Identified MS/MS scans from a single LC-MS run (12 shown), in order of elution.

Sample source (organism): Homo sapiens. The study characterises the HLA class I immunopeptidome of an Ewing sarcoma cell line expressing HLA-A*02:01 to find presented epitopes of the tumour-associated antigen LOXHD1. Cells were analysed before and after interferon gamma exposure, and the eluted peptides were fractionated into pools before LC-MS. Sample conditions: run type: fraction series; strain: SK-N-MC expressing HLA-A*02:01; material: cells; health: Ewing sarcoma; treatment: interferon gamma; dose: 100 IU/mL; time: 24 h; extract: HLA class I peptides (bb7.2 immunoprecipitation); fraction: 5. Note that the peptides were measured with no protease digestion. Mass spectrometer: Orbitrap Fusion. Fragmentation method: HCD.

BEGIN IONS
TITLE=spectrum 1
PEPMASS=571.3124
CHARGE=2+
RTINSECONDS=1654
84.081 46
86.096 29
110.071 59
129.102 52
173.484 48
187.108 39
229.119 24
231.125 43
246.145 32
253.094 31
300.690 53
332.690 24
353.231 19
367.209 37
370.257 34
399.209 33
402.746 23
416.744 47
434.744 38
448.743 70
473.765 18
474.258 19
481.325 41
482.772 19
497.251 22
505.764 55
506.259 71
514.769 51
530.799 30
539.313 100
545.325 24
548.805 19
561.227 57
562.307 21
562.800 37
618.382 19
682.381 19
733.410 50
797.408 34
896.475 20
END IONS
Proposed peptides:
1) RLM[Oxidation]KHDVNL, 0.99
Formula: C48H84N16O14S; Calculated mass: 1140.6074 Da; Cleavages seen: 5 of 8; Neutral mass: 1140.610 Da
Assigned peaks: {"precursor-CH4SO 2+": 539.31, "b7 2+": 448.74, "H immonium": 110.07, "b8 2+": 505.76, "b6-CH4SO": 733.41, "K-NH3 immonium": 84.08, "b4-CH4SO": 481.33, "precursor-NH3 2+": 562.80, "b6": 797.41, "b6 2+": 399.21, "y2": 246.15, "L/I immonium": 86.10, "b4": 545.33, "y2-NH3": 229.12, "b5-H2O 2+": 332.69, "b8-NH3 2+": 497.25, "precursor-H2O 2+": 562.31, "b7": 896.48, "b5": 682.38, "b5-CH4SO": 618.38, "b3-CH4SO": 353.23}

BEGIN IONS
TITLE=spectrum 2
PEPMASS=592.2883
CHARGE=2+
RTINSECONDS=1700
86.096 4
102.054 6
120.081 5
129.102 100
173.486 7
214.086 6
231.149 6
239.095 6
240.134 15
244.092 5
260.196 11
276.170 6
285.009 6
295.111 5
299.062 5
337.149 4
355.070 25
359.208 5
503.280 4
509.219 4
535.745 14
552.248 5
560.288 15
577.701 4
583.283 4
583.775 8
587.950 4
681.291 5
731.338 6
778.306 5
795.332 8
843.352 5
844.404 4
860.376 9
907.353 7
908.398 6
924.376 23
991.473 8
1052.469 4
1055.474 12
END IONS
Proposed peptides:
1) KFM[Oxidation]EENEKL, 0.99
Formula: C51H82N12O18S; Calculated mass: 1182.5591 Da; Cleavages seen: 7 of 8; Neutral mass: 1182.562 Da
Assigned peaks: {"b7": 924.38, "precursor-CH4SO 2+": 560.29, "y8": 1055.47, "y2": 260.20, "b7-CH4SO": 860.38, "y8-CH4SO": 991.47, "b6": 795.33, "precursor-NH3 2+": 583.78, "b7-NH3": 907.35, "b2": 276.17, "y7": 908.40, "E immonium": 102.05, "b6-CH4SO": 731.34, "b6-NH3": 778.31, "b5": 681.29, "b3-CH4SO": 359.21, "F immonium": 120.08, "b4": 552.25, "precursor-H2O 2+": 583.28, "b8": 1052.47, "y4": 503.28, "L/I immonium": 86.10, "y7-CH4SO": 844.40}

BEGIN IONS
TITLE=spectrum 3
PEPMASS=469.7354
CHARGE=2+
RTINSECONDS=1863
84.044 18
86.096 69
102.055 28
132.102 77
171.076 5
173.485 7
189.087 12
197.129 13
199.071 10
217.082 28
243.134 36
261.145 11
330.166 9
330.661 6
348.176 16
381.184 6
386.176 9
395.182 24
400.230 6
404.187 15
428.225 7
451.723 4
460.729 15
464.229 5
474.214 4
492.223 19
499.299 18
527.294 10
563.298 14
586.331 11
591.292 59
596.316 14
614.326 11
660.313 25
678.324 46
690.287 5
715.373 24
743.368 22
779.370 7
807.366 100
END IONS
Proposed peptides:
1) RM[Oxidation]STVSEL, 0.99
Formula: C37H67N11O15S; Calculated mass: 937.4539 Da; Cleavages seen: 4 of 7; Neutral mass: 937.456 Da
Assigned peaks: {"b7": 807.37, "y1": 132.10, "L/I immonium": 86.10, "b5": 591.29, "b6": 678.32, "y2-H2O": 243.13, "int SE": 217.08, "E immonium": 102.06, "b6-H2O": 660.31, "b7-H2O 2+": 395.18, "b7-CH4SO": 743.37, "b4": 492.22, "E-H2O immonium": 84.04, "y3": 348.18, "precursor-H2O 2+": 460.73, "b7 2+": 404.19, "a5": 563.30, "int ST": 189.09, "b6-CH4SO": 614.33, "y2": 261.15, "int SE-H2O": 199.07, "b5-CH4SO": 527.29, "y3-H2O": 330.17, "a7": 779.37, "b4-CH4SO": 428.23, "b6-H2O 2+": 330.66, "int ST-H2O": 171.08, "a4": 464.23, "b4-H2O": 474.21}

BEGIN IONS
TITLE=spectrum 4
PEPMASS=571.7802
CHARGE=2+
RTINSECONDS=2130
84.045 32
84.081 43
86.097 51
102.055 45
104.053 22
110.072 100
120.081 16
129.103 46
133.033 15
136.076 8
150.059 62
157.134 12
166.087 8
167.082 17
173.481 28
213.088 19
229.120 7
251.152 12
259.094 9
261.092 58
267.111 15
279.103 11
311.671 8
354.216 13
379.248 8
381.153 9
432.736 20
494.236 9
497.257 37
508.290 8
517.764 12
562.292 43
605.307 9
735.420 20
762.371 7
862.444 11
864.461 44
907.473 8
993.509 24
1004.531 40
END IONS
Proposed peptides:
1) KLHENLEEM, 0.99
Formula: C48H79N13O17S; Calculated mass: 1141.5438 Da; Cleavages seen: 6 of 8; Neutral mass: 1141.546 Da
Assigned peaks: {"H immonium": 110.07, "y1": 150.06, "y2-H2O": 261.09, "L/I immonium": 86.10, "E immonium": 102.06, "b7": 864.46, "K-NH3 immonium": 84.08, "b8 2+": 497.26, "E-H2O immonium": 84.05, "b8": 993.51, "M immonium": 104.05, "b7 2+": 432.74, "b6": 735.42, "int HE": 267.11, "int LH": 251.15, "y2": 279.10, "int EE": 259.09, "int HEN": 381.15, "b5-NH3": 605.31, "int LHEN": 494.24, "b3": 379.25, "b5 2+": 311.67, "b4": 508.29}

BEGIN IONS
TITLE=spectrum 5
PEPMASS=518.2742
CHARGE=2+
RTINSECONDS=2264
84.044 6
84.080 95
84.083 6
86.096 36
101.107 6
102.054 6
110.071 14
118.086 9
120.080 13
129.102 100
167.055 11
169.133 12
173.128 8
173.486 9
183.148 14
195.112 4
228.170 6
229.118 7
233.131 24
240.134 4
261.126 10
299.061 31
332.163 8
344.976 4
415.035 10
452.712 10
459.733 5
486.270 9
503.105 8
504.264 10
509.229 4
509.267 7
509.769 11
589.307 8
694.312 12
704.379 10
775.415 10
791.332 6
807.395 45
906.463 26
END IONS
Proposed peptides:
1) M[Oxidation]LATVKEEV, 0.98
Formula: C44H78N10O16S; Calculated mass: 1034.5318 Da; Cleavages seen: 4 of 8; Neutral mass: 1034.534 Da
Assigned peaks: {"K-NH3 immonium": 84.08, "L/I immonium": 86.10, "a2": 233.13, "b2": 261.13, "y4": 504.26, "y7": 775.42, "y6": 704.38, "y1": 118.09, "precursor-CH4SO 2+": 486.27, "b3": 332.16, "precursor-H2O 2+": 509.27, "y2-H2O": 229.12, "E-H2O immonium": 84.04, "K immonium": 101.11, "E immonium": 102.05, "b8 2+": 459.73}

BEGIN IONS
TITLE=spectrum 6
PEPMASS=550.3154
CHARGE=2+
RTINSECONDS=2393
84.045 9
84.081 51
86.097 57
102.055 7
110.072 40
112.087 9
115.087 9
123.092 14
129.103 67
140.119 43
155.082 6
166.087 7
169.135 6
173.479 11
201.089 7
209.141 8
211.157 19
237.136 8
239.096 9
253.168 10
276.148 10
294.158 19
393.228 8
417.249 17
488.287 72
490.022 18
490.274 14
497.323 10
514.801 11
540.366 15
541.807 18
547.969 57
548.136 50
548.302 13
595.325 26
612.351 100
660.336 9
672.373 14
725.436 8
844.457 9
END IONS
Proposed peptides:
1) RVLQDLREA, 0.99
Formula: C46H82N16O15; Calculated mass: 1098.6146 Da; Cleavages seen: 4 of 8; Neutral mass: 1098.616 Da
Assigned peaks: {"b5": 612.35, "y4": 488.29, "L/I immonium": 86.10, "b5-NH3": 595.33, "precursor-NH3 2+": 541.81, "b4": 497.32, "E-H2O immonium": 84.05, "R-NH3 immonium": 112.09, "y7": 844.46, "b6": 725.44, "y2-H2O": 201.09, "E immonium": 102.06}

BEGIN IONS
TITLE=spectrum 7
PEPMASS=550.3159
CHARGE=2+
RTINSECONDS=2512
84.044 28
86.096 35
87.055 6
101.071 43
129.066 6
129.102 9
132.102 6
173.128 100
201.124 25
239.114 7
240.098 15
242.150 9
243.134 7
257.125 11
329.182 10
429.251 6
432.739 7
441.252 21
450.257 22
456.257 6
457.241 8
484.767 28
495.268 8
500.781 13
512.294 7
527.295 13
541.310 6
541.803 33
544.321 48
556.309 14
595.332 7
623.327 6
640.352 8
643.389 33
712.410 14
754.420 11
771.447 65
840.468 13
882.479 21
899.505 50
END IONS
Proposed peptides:
1) SLQQVRQQL, 0.99
Formula: C46H82N16O15; Calculated mass: 1098.6146 Da; Cleavages seen: 7 of 8; Neutral mass: 1098.617 Da
Assigned peaks: {"a2": 173.13, "y6": 771.45, "y7": 899.51, "y4": 544.32, "Q immonium": 101.07, "L/I immonium": 86.10, "y5": 643.39, "precursor-NH3 2+": 541.80, "Q-NH3 immonium": 84.04, "b8 2+": 484.77, "b2": 201.12, "y7 2+": 450.26, "y7-NH3": 882.48, "b5": 556.31, "b6": 712.41, "y4-NH3": 527.30, "b7": 840.47, "y6-NH3": 754.42, "int QQ": 257.13, "b3": 329.18, "y2-H2O": 242.15, "b4": 457.24, "int QQVR": 512.29, "y2-NH3": 243.13, "precursor-H2O 2+": 541.31, "y1": 132.10}

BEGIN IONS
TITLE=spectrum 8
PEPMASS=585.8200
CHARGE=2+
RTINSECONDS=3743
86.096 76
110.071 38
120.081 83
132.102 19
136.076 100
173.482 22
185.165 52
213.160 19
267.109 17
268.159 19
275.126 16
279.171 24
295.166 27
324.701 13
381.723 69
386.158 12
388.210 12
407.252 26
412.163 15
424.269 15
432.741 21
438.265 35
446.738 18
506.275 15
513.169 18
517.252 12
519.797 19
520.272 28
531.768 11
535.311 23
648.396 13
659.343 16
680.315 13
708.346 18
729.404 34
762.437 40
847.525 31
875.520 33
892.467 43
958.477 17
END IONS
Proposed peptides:
1) VILHHEYFL, 0.99
Formula: C58H83N13O13; Calculated mass: 1169.6233 Da; Cleavages seen: 4 of 8; Neutral mass: 1169.625 Da
Assigned peaks: {"Y immonium": 136.08, "F immonium": 120.08, "L/I immonium": 86.10, "a2": 185.17, "b7": 892.47, "H immonium": 110.07, "b6": 729.40, "b8 2+": 520.27, "y2": 279.17, "y1": 132.10, "b2": 213.16, "b7 2+": 446.74, "int HE": 267.11, "y7": 958.48, "int HH": 275.13, "int LHH": 388.21, "int LHHE": 517.25}
Further peaks fit a co-eluting peptide: RLHQINIYL (2+), giving y2 295.17, b3 407.25, b4 535.31, b5 648.40, b6 762.44, b7 875.52

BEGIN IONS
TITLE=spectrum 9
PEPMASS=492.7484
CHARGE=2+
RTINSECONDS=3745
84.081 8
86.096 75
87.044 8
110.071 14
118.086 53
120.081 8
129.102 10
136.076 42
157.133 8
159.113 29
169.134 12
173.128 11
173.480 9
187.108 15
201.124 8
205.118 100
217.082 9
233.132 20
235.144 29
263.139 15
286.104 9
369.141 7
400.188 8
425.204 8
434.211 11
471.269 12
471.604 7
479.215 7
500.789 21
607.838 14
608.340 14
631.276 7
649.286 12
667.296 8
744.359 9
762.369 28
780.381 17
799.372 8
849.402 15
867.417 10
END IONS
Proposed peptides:
1) YVTDSTISV, 0.99
Formula: C43H69N9O17; Calculated mass: 983.4811 Da; Cleavages seen: 5 of 8; Neutral mass: 983.482 Da
Assigned peaks: {"y2": 205.12, "L/I immonium": 86.10, "y1": 118.09, "Y immonium": 136.08, "a2": 235.14, "b7-H2O": 762.37, "b7": 780.38, "y2-H2O": 187.11, "b2": 263.14, "b8-H2O": 849.40, "b6-H2O": 649.29, "int VT-CO": 173.13, "b8": 867.42, "int TD": 217.08, "int VT": 201.12, "b6": 667.30, "b4": 479.22}

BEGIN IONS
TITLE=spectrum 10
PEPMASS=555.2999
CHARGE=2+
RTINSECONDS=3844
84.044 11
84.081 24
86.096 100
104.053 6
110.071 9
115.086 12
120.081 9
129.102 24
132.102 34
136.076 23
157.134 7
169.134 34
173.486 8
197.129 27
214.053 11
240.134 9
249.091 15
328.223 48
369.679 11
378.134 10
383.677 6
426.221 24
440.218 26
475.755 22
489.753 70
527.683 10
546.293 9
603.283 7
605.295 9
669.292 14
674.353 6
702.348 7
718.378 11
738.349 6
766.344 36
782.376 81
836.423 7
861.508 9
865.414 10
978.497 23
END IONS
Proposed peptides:
1) TM[Oxidation]EKYIPVL, 0.99
Formula: C51H84N10O15S; Calculated mass: 1108.5838 Da; Cleavages seen: 6 of 8; Neutral mass: 1108.585 Da
Assigned peaks: {"L/I immonium": 86.10, "b6": 782.38, "b8 2+": 489.75, "y3": 328.22, "int PV-CO": 169.13, "y1": 132.10, "int PV": 197.13, "b7 2+": 440.22, "K-NH3 immonium": 84.08, "b8": 978.50, "Y immonium": 136.08, "b2": 249.09, "b5": 669.29, "E-H2O immonium": 84.04, "b6-CH4SO": 718.38, "b3": 378.13, "b5-CH4SO": 605.30, "y7": 861.51, "precursor-H2O 2+": 546.29, "M immonium": 104.05}

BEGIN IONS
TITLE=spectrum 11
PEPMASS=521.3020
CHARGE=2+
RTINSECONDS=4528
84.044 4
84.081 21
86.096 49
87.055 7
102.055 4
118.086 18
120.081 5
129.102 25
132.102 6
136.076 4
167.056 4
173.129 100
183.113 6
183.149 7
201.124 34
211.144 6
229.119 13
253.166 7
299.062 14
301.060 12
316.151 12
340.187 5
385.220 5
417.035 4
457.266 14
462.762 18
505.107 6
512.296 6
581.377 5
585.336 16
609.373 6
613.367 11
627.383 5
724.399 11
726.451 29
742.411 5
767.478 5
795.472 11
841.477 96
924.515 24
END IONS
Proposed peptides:
1) SLDLRPLEV, 0.99
Formula: C46H80N12O15; Calculated mass: 1040.5866 Da; Cleavages seen: 6 of 8; Neutral mass: 1040.589 Da
Assigned peaks: {"a2": 173.13, "y7": 841.48, "L/I immonium": 86.10, "b2": 201.12, "y6": 726.45, "b8": 924.52, "y1": 118.09, "b8 2+": 462.76, "b5": 585.34, "y4": 457.27, "y2-H2O": 229.12, "b3": 316.15, "b7": 795.47, "y5": 613.37, "int PL-CO": 183.15, "int PL": 211.14, "b2-H2O": 183.11, "precursor-H2O 2+": 512.30, "int PLE": 340.19, "int DLR": 385.22, "a7": 767.48, "E immonium": 102.06, "E-H2O immonium": 84.04}

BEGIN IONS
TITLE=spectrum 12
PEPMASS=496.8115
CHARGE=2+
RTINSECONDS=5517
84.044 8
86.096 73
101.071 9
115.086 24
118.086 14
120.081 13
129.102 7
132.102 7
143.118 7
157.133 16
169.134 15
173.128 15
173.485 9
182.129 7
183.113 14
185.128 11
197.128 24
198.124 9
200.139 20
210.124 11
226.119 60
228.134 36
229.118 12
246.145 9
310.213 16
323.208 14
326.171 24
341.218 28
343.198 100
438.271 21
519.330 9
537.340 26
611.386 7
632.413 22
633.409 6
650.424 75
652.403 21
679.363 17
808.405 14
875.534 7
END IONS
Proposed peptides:
1) QVIPVLPQV, 0.99
Formula: C47H81N11O12; Calculated mass: 991.6066 Da; Cleavages seen: 7 of 8; Neutral mass: 991.608 Da
Assigned peaks: {"y3": 343.20, "b6": 650.42, "L/I immonium": 86.10, "int PQ": 226.12, "b2": 228.13, "b3": 341.22, "b5": 537.34, "int PV": 197.13, "y3-NH3": 326.17, "b6-H2O": 632.41, "b4": 438.27, "y6": 652.40, "a2": 200.14, "int VIP": 310.21, "int PV-CO": 169.13, "b3-H2O": 323.21, "y1": 118.09, "y2-NH3": 229.12, "b2-H2O": 210.12, "y2": 246.15, "int PQ-CO": 198.12, "b5-H2O": 519.33, "a1": 101.07, "Q-NH3 immonium": 84.04, "b8": 875.53}